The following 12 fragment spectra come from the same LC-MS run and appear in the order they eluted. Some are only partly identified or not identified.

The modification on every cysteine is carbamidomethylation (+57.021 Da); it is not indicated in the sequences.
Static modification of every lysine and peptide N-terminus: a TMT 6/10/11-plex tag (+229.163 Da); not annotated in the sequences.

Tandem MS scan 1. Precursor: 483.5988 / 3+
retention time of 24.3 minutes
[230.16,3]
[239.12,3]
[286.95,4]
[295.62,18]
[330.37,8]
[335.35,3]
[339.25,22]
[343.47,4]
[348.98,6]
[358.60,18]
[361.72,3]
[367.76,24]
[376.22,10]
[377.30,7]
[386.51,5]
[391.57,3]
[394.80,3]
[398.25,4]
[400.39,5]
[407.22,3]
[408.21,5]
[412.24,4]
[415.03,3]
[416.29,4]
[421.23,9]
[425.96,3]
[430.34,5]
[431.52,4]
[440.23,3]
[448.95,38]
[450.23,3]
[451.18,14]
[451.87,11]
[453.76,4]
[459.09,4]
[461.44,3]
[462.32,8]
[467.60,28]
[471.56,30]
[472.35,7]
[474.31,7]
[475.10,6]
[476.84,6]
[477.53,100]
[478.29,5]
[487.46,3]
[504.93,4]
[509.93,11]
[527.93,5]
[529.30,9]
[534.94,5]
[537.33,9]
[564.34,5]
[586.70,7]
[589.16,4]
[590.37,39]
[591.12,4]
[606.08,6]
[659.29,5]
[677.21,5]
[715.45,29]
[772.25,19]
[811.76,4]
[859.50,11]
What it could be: {"LGEGEGSMT[Dehydrated]K": "more likely than not", "LGEGEGS[Dehydrated]MTK": "less likely"}
Positional isomers that this scan does not fully resolve.
Interpreted peaks (best match):
[230.16,3] [?]
[239.12,3] [?]
[286.95,4] [?]
[295.62,18] [y3++]
[330.37,8] [?]
[335.35,3] [?]
[339.25,22] [y4++]
[343.47,4] [?]
[348.98,6] [?]
[358.60,18] [b5++ or y5-H2O++]
[361.72,3] [?]
[367.76,24] [y5++]
[376.22,10] [y1]
[377.30,7] [?]
[386.51,5] [?]
[391.57,3] [?]
[394.80,3] [?]
[398.25,4] [?]
[400.39,5] [b2]
[407.22,3] [?]
[408.21,5] [?]
[412.24,4] [?]
[415.03,3] [?]
[416.29,4] [?]
[421.23,9] [b7-H2O++]
[425.96,3] [?]
[430.34,5] [?]
[431.52,4] [?]
[440.23,3] [?]
[448.95,38] [?]
[450.23,3] [?]
[451.18,14] [?]
[451.87,11] [y7-H2O++]
[453.76,4] [?]
[459.09,4] [?]
[461.44,3] [?]
[462.32,8] [?]
[467.60,28] [?]
[471.56,30] [?]
[472.35,7] [?]
[474.31,7] [?]
[475.10,6] [?]
[476.84,6] [?]
[477.53,100] [p-H2O+++]
[478.29,5] [?]
[487.46,3] [?]
[504.93,4] [?]
[509.93,11] [?]
[527.93,5] [?]
[529.30,9] [b3]
[534.94,5] [?]
[537.33,9] [b9++]
[564.34,5] [?]
[586.70,7] [?]
[589.16,4] [?]
[590.37,39] [y3]
[591.12,4] [?]
[606.08,6] [?]
[659.29,5] [?]
[677.21,5] [?]
[715.45,29] [b5]
[772.25,19] [b6]
[811.76,4] [?]
[859.50,11] [b7]

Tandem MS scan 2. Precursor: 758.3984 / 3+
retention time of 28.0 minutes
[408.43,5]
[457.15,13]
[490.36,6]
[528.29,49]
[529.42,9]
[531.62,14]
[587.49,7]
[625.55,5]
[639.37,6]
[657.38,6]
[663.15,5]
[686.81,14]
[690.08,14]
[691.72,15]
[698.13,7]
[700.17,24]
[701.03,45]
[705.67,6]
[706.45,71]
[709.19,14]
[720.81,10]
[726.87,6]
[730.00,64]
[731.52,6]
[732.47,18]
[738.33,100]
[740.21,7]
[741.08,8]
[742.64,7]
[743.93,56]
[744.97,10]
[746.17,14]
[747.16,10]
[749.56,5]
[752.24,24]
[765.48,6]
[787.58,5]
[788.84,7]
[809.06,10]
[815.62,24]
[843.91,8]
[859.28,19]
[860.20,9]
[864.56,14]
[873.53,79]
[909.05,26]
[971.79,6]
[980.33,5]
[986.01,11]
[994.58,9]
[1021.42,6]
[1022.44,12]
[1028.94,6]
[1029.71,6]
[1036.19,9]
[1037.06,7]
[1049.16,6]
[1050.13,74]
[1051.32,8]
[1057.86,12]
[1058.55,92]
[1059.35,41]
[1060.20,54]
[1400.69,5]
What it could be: not identified

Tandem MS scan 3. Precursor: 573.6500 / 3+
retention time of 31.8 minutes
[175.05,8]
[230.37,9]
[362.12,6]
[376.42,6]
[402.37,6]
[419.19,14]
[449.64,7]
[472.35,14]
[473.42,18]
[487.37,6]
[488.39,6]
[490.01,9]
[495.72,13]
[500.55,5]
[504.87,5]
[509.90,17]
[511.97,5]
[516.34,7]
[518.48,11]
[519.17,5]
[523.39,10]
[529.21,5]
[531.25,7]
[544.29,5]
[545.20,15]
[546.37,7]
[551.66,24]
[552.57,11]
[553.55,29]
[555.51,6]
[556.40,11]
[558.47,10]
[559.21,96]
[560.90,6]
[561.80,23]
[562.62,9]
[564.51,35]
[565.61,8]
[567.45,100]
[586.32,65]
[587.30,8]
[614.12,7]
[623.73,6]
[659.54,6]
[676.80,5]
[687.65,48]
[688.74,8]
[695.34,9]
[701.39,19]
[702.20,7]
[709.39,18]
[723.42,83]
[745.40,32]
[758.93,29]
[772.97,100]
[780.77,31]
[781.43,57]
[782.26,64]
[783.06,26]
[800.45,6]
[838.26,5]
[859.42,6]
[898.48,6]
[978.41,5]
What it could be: unassigned

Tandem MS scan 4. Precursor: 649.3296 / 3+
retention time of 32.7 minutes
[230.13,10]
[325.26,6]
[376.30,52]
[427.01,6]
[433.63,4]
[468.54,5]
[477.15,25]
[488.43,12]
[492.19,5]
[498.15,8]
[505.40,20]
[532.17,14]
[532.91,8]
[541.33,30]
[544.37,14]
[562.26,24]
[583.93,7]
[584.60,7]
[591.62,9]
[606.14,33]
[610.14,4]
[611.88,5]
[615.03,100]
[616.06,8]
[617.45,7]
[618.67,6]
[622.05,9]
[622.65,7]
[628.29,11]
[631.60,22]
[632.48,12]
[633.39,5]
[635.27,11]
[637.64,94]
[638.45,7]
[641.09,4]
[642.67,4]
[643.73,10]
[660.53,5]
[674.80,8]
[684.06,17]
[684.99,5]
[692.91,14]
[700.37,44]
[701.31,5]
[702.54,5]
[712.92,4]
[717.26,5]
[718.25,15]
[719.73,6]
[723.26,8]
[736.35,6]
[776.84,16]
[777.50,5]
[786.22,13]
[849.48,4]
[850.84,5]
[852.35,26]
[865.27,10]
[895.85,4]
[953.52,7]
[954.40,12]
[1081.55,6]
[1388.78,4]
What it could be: no reliable match

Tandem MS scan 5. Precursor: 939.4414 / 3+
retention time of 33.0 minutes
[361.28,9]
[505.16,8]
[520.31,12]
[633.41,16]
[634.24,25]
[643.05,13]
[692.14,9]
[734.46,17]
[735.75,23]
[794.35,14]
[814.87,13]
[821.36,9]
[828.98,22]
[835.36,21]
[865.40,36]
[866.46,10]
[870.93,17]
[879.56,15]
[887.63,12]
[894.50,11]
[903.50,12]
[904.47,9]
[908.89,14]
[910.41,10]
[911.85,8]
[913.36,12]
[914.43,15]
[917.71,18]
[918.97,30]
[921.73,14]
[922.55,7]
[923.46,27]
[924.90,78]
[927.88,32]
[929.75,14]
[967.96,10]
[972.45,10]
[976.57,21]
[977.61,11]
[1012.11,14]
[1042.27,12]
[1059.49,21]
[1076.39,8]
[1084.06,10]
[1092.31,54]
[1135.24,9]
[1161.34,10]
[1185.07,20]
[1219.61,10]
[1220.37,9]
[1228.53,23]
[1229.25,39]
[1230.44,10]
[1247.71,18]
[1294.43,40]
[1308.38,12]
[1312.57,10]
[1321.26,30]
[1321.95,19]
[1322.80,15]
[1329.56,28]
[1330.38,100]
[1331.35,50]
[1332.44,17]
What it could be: none found

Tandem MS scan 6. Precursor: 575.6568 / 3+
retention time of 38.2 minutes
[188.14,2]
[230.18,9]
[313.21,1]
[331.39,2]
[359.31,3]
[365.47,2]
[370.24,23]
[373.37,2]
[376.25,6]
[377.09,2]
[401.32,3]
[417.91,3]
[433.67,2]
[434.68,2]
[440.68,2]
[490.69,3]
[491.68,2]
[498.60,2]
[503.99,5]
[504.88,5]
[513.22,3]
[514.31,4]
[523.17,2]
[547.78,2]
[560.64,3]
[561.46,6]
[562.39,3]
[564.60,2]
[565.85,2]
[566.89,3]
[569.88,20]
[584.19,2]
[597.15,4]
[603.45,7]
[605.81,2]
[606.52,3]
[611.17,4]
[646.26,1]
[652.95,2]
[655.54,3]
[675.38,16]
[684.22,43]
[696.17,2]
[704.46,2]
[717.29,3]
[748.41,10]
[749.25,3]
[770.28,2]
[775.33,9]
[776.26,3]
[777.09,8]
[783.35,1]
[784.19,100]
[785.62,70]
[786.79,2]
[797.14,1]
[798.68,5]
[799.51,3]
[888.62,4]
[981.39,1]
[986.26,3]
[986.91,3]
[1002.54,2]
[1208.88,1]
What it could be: unidentified

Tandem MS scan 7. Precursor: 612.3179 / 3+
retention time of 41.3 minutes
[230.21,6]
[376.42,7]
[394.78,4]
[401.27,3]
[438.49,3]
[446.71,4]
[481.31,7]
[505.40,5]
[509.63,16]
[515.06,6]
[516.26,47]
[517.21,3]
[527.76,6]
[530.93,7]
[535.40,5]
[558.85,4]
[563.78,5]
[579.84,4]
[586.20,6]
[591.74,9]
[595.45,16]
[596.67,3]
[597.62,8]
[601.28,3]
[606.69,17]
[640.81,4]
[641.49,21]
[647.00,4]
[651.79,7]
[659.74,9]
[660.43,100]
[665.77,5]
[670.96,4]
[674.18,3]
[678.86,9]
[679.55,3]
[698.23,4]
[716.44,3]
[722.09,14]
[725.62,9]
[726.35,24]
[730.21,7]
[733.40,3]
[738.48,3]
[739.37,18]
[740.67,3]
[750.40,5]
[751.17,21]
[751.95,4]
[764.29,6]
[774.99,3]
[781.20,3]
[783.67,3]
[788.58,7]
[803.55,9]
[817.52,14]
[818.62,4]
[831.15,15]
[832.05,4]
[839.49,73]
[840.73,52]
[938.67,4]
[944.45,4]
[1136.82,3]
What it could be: {"GNDMQVGTYIEK with a sodium ion in place of a proton (+21.982 Da); the site is not settled": "highly likely"}
Interpreted peaks:
[230.21,6] [?]
[376.42,7] [y1]
[394.78,4] [?]
[401.27,3] [b2]
[438.49,3] [?]
[446.71,4] [?]
[481.31,7] [y6++]
[505.40,5] [?]
[509.63,16] [?]
[515.06,6] [?]
[516.26,47] [b3]
[517.21,3] [b3 M+1]
[527.76,6] [?]
[530.93,7] [y7++]
[535.40,5] [?]
[558.85,4] [?]
[563.78,5] [?]
[579.84,4] [?]
[586.20,6] [?]
[591.74,9] [?]
[595.45,16] [?]
[596.67,3] [?]
[597.62,8] [?]
[601.28,3] [?]
[606.69,17] [p-H2O+++]
[640.81,4] [?]
[641.49,21] [?]
[647.00,4] [?]
[651.79,7] [?]
[659.74,9] [?]
[660.43,100] [y9++]
[665.77,5] [?]
[670.96,4] [?]
[674.18,3] [?]
[678.86,9] [?]
[679.55,3] [?]
[698.23,4] [?]
[716.44,3] [?]
[722.09,14] [?]
[725.62,9] [?]
[726.35,24] [?]
[730.21,7] [?]
[733.40,3] [?]
[738.48,3] [?]
[739.37,18] [?]
[740.67,3] [?]
[750.40,5] [?]
[751.17,21] [?]
[751.95,4] [?]
[764.29,6] [?]
[774.99,3] [y11++]
[781.20,3] [?]
[783.67,3] [?]
[788.58,7] [?]
[803.55,9] [y4]
[817.52,14] [?]
[818.62,4] [?]
[831.15,15] [?]
[832.05,4] [?]
[839.49,73] [?]
[840.73,52] [?]
[938.67,4] [?]
[944.45,4] [?]
[1136.82,3] [?]

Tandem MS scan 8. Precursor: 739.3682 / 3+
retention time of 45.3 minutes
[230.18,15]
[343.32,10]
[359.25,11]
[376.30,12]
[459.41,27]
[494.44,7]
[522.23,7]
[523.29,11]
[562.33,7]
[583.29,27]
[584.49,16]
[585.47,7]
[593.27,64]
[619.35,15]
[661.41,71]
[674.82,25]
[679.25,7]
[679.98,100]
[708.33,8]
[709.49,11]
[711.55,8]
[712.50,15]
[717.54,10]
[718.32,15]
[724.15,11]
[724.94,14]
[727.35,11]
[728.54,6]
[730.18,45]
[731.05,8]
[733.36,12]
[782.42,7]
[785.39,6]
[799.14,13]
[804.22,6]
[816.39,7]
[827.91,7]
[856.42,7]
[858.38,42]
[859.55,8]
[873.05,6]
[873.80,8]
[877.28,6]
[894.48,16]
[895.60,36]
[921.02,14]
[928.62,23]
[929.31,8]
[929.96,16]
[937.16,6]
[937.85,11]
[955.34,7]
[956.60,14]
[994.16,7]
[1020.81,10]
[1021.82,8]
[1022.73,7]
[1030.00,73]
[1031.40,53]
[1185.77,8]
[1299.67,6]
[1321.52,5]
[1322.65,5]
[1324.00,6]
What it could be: {"IQNTGDYYDLYGGEK, carrying a sodium ion in place of a proton (+21.982 Da) at an undetermined site": "highly likely"}
Interpreted peaks:
[230.18,15] [?]
[343.32,10] [b1]
[359.25,11] [y1-NH3]
[376.30,12] [y1]
[459.41,27] [?]
[494.44,7] [?]
[522.23,7] [?]
[523.29,11] [?]
[562.33,7] [y3]
[583.29,27] [?]
[584.49,16] [?]
[585.47,7] [?]
[593.27,64] [b8++]
[619.35,15] [y4]
[661.41,71] [b9++]
[674.82,25] [?]
[679.25,7] [?]
[679.98,100] [y9++]
[708.33,8] [?]
[709.49,11] [?]
[711.55,8] [?]
[712.50,15] [?]
[717.54,10] [?]
[718.32,15] [b10++]
[724.15,11] [?]
[724.94,14] [?]
[727.35,11] [?]
[728.54,6] [?]
[730.18,45] [?]
[731.05,8] [?]
[733.36,12] [p-H2O+++]
[782.42,7] [y5]
[785.39,6] [?]
[799.14,13] [?]
[804.22,6] [?]
[816.39,7] [y12++]
[827.91,7] [b12++]
[856.42,7] [b13++]
[858.38,42] [b6]
[859.55,8] [b6 M+1]
[873.05,6] [?]
[873.80,8] [y13++]
[877.28,6] [?]
[894.48,16] [?]
[895.60,36] [y6]
[921.02,14] [b14++]
[928.62,23] [y14-H2O++]
[929.31,8] [?]
[929.96,16] [?]
[937.16,6] [?]
[937.85,11] [y14++]
[955.34,7] [?]
[956.60,14] [?]
[994.16,7] [?]
[1020.81,10] [?]
[1021.82,8] [?]
[1022.73,7] [?]
[1030.00,73] [?]
[1031.40,53] [?]
[1185.77,8] [?]
[1299.67,6] [?]
[1321.52,5] [b9]
[1322.65,5] [b9 M+1]
[1324.00,6] [?]

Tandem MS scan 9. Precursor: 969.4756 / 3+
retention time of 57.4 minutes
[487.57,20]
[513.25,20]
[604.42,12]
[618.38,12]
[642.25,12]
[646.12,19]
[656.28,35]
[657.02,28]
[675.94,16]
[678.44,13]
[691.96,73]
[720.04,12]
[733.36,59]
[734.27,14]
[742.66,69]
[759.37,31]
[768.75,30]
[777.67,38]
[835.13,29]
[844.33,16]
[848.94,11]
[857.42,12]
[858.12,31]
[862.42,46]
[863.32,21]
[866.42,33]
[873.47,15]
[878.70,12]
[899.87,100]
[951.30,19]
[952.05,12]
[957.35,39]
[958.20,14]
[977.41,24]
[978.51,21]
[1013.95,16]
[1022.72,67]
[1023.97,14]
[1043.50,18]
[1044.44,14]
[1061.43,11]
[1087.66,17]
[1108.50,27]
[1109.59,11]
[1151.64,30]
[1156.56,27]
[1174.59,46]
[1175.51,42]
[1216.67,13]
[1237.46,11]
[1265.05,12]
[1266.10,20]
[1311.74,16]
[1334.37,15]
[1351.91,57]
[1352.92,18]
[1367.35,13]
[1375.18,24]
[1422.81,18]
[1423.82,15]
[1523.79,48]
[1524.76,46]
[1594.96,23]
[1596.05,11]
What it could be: {"DIGMLNTSLHATANEMDEENNK as its M+1 isotope": "almost certain"}
Interpreted peaks:
[487.57,20] [?]
[513.25,20] [?]
[604.42,12] [y3]
[618.38,12] [?]
[642.25,12] [?]
[646.12,19] [?]
[656.28,35] [b10++]
[657.02,28] [?]
[675.94,16] [?]
[678.44,13] [y16+++]
[691.96,73] [b11++]
[720.04,12] [?]
[733.36,59] [y4]
[734.27,14] [y4 M+1]
[742.66,69] [b12++]
[759.37,31] [b5]
[768.75,30] [?]
[777.67,38] [b13++]
[835.13,29] [b14++]
[844.33,16] [?]
[848.94,11] [?]
[857.42,12] [y13-H2O++]
[858.12,31] [?]
[862.42,46] [y5]
[863.32,21] [y5 M+1]
[866.42,33] [y13++]
[873.47,15] [b6]
[878.70,12] [?]
[899.87,100] [b15++]
[951.30,19] [?]
[952.05,12] [?]
[957.35,39] [?]
[958.20,14] [?]
[977.41,24] [y6]
[978.51,21] [?]
[1013.95,16] [b17-NH3++ or b17-H2O++]
[1022.72,67] [b17++]
[1023.97,14] [?]
[1043.50,18] [b8-H2O]
[1044.44,14] [b8-H2O M+1]
[1061.43,11] [b8]
[1087.66,17] [?]
[1108.50,27] [y7]
[1109.59,11] [y7 M+1]
[1151.64,30] [b19++]
[1156.56,27] [b9-H2O]
[1174.59,46] [b9]
[1175.51,42] [b9 M+1]
[1216.67,13] [?]
[1237.46,11] [y8]
[1265.05,12] [?]
[1266.10,20] [?]
[1311.74,16] [b10]
[1334.37,15] [?]
[1351.91,57] [?]
[1352.92,18] [?]
[1367.35,13] [?]
[1375.18,24] [?]
[1422.81,18] [?]
[1423.82,15] [?]
[1523.79,48] [y11]
[1524.76,46] [y11 M+1]
[1594.96,23] [?]
[1596.05,11] [?]

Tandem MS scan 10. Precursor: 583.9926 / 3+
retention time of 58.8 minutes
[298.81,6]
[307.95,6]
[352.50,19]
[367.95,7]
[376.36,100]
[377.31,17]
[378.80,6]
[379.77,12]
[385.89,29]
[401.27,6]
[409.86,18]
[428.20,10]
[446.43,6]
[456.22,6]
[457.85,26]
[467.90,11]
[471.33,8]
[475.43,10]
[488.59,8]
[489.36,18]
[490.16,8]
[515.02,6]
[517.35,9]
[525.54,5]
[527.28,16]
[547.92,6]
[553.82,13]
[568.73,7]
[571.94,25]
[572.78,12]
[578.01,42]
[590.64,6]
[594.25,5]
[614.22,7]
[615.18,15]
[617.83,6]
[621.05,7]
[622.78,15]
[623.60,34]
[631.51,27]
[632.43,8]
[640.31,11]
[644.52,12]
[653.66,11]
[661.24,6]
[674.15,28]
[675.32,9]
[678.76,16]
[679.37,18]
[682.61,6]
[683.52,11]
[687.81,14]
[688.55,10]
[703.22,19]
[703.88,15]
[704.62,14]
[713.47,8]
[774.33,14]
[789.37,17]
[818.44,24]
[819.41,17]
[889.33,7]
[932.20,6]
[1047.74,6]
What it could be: {"LLASCSADMT[Dehydrated]IK": "more likely than not", "LLASCSAD[Dehydrated]MTIK": "less likely"}
Positional isomers that this scan does not fully resolve.
Interpreted peaks (best match):
[298.81,6] [?]
[307.95,6] [?]
[352.50,19] [?]
[367.95,7] [?]
[376.36,100] [y1]
[377.31,17] [y1 M+1]
[378.80,6] [?]
[379.77,12] [?]
[385.89,29] [?]
[401.27,6] [?]
[409.86,18] [y5++]
[428.20,10] [a2]
[446.43,6] [?]
[456.22,6] [b2]
[457.85,26] [b7-H2O++]
[467.90,11] [?]
[471.33,8] [y2-H2O]
[475.43,10] [?]
[488.59,8] [y7++]
[489.36,18] [y2]
[490.16,8] [?]
[515.02,6] [?]
[517.35,9] [?]
[525.54,5] [?]
[527.28,16] [b3]
[547.92,6] [?]
[553.82,13] [?]
[568.73,7] [y8++]
[571.94,25] [?]
[572.78,12] [?]
[578.01,42] [p-H2O+++]
[590.64,6] [?]
[594.25,5] [?]
[614.22,7] [b4]
[615.18,15] [?]
[617.83,6] [?]
[621.05,7] [?]
[622.78,15] [?]
[623.60,34] [?]
[631.51,27] [b10++]
[632.43,8] [?]
[640.31,11] [?]
[644.52,12] [?]
[653.66,11] [?]
[661.24,6] [?]
[674.15,28] [?]
[675.32,9] [?]
[678.76,16] [?]
[679.37,18] [?]
[682.61,6] [?]
[683.52,11] [?]
[687.81,14] [b11++]
[688.55,10] [?]
[703.22,19] [y4]
[703.88,15] [?]
[704.62,14] [y11++]
[713.47,8] [?]
[774.33,14] [b5]
[789.37,17] [?]
[818.44,24] [y5]
[819.41,17] [?]
[889.33,7] [y6]
[932.20,6] [?]
[1047.74,6] [?]

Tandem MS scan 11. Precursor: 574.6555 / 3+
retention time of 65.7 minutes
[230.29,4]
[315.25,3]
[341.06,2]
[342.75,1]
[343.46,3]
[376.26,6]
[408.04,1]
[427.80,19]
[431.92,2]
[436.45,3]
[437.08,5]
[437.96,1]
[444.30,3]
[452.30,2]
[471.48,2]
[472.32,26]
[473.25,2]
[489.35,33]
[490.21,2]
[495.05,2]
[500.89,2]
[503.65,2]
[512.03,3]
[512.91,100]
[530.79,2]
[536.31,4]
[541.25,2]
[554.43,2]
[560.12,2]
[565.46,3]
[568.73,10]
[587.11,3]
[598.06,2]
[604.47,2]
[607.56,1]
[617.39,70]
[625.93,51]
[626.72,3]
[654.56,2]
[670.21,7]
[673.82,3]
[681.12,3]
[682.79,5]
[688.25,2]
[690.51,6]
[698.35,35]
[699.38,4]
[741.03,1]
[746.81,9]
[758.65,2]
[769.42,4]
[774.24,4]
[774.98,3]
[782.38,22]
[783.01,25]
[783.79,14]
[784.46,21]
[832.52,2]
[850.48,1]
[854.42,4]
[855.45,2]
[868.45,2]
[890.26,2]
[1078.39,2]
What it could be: {"LEPEAVPMDLK plus a sodium ion in place of a proton (+21.982 Da), site not determined": "highly likely"}
Interpreted peaks:
[230.29,4] [?]
[315.25,3] [a1]
[341.06,2] [?]
[342.75,1] [?]
[343.46,3] [?]
[376.26,6] [y1]
[408.04,1] [?]
[427.80,19] [y5++]
[431.92,2] [?]
[436.45,3] [?]
[437.08,5] [?]
[437.96,1] [?]
[444.30,3] [a2]
[452.30,2] [?]
[471.48,2] [?]
[472.32,26] [b2]
[473.25,2] [b2 M+1]
[489.35,33] [y2]
[490.21,2] [y2 M+1]
[495.05,2] [?]
[500.89,2] [?]
[503.65,2] [?]
[512.03,3] [?]
[512.91,100] [y7++]
[530.79,2] [?]
[536.31,4] [?]
[541.25,2] [a3]
[554.43,2] [?]
[560.12,2] [?]
[565.46,3] [?]
[568.73,10] [?]
[587.11,3] [?]
[598.06,2] [?]
[604.47,2] [?]
[607.56,1] [?]
[617.39,70] [b9++]
[625.93,51] [y9++]
[626.72,3] [?]
[654.56,2] [?]
[670.21,7] [?]
[673.82,3] [b10++]
[681.12,3] [?]
[682.79,5] [?]
[688.25,2] [?]
[690.51,6] [y10++]
[698.35,35] [b4]
[699.38,4] [b4 M+1]
[741.03,1] [?]
[746.81,9] [?]
[758.65,2] [?]
[769.42,4] [b5]
[774.24,4] [?]
[774.98,3] [?]
[782.38,22] [?]
[783.01,25] [?]
[783.79,14] [?]
[784.46,21] [?]
[832.52,2] [?]
[850.48,1] [?]
[854.42,4] [y5]
[855.45,2] [y5 M+1]
[868.45,2] [b6]
[890.26,2] [?]
[1078.39,2] [?]

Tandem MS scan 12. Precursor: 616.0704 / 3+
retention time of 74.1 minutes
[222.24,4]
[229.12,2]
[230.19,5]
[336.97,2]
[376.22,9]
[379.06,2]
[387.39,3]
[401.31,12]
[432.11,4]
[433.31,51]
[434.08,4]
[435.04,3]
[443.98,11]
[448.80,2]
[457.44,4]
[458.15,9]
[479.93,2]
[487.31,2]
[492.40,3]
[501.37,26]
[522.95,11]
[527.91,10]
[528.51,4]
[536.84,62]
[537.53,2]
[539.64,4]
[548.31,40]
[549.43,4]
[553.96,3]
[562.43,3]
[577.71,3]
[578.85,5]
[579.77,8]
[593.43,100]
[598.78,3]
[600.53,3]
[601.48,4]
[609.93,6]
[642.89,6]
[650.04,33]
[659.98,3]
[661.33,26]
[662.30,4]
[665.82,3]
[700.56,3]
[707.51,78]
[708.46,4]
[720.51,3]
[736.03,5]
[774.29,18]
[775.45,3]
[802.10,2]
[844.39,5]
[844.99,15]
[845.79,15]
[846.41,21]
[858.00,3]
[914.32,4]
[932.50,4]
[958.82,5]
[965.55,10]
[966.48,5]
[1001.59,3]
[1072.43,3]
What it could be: {"KLTLSALLDGK": "more likely than not", "KLTLSALIDGK": "less likely"}
These differ only by I and L, which have the same mass.
Interpreted peaks (best match):
[222.24,4] [?]
[229.12,2] [?]
[230.19,5] [?]
[336.97,2] [?]
[376.22,9] [y1]
[379.06,2] [?]
[387.39,3] [?]
[401.31,12] [b3++]
[432.11,4] [?]
[433.31,51] [y2]
[434.08,4] [?]
[435.04,3] [?]
[443.98,11] [?]
[448.80,2] [?]
[457.44,4] [?]
[458.15,9] [?]
[479.93,2] [?]
[487.31,2] [?]
[492.40,3] [?]
[501.37,26] [b5++]
[522.95,11] [?]
[527.91,10] [b6-H2O++]
[528.51,4] [?]
[536.84,62] [b6++]
[537.53,2] [?]
[539.64,4] [?]
[548.31,40] [y3]
[549.43,4] [y3 M+1]
[553.96,3] [?]
[562.43,3] [?]
[577.71,3] [?]
[578.85,5] [?]
[579.77,8] [?]
[593.43,100] [b7++]
[598.78,3] [?]
[600.53,3] [?]
[601.48,4] [?]
[609.93,6] [?]
[642.89,6] [?]
[650.04,33] [b8++]
[659.98,3] [?]
[661.33,26] [y4]
[662.30,4] [y4 M+1]
[665.82,3] [?]
[700.56,3] [b2]
[707.51,78] [b9++]
[708.46,4] [?]
[720.51,3] [?]
[736.03,5] [b10++]
[774.29,18] [?]
[775.45,3] [?]
[802.10,2] [?]
[844.39,5] [?]
[844.99,15] [?]
[845.79,15] [?]
[846.41,21] [?]
[858.00,3] [?]
[914.32,4] [?]
[932.50,4] [y7]
[958.82,5] [?]
[965.55,10] [?]
[966.48,5] [?]
[1001.59,3] [b5]
[1072.43,3] [?]

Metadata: Species listed for the study: Homo sapiens and Mus musculus. Conditions of this sample: material: sorted blood reticulocytes; method: TMT multiplexed, SPS-MS3 with FAIMS; fraction: BPRP fraction 02. The digestion used trypsin. Fragmentation | CID. Expect fragment mass errors of up to 0.5 m/z.